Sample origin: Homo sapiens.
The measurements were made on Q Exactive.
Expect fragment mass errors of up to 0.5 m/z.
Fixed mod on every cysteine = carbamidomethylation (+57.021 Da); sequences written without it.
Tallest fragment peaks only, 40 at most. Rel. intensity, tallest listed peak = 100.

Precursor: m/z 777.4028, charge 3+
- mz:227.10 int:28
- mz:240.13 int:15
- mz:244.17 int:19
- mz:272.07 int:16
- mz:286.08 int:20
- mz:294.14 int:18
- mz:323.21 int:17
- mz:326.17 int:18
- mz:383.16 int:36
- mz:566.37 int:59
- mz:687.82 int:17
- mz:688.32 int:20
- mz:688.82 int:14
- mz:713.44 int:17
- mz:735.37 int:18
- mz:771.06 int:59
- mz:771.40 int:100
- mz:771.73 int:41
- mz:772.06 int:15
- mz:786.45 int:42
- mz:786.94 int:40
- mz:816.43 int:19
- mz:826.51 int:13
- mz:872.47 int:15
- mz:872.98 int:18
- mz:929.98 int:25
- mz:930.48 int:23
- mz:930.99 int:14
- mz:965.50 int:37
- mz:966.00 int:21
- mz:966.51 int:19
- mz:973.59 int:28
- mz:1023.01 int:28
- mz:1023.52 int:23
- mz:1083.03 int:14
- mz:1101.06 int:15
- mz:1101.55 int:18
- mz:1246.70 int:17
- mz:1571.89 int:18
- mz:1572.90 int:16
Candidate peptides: none found
Measured neutral mass: 2329.187 Da